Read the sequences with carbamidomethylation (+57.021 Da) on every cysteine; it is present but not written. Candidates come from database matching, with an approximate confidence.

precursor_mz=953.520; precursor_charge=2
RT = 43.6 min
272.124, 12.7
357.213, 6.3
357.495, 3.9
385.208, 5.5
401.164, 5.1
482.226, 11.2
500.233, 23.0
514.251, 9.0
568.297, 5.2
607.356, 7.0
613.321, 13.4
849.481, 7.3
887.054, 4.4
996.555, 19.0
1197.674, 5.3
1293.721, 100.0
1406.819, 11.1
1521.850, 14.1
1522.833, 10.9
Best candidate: VGDLDLPTVFLEGYVLR
Probability correct: 0.90
Runners-up: none close
Mods: none
Bonds covered: 7 of 16
Organism: Myxococcus xanthus
Measured neutral mass: 1905.025 Da
Peptide ends: one end was not made by the enzyme
Annotated peaks: 272.124 b3+; 357.213 a4+; 385.208 b4+; 401.164 int GDLD; 482.226 b5-H2O+; 500.233 b5+; 607.356 y5+; 613.321 b6+; 849.481 y7+; 996.555 y8+; 1293.721 y11+; 1406.819 y12+; 1521.850 y13+

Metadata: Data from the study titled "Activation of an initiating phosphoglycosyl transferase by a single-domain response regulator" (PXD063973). Species of origin: Myxococcus xanthus DK 1622. The digesting enzyme was trypsin. MS/MS on Orbitrap Exploris 480, fragmentation by HCD.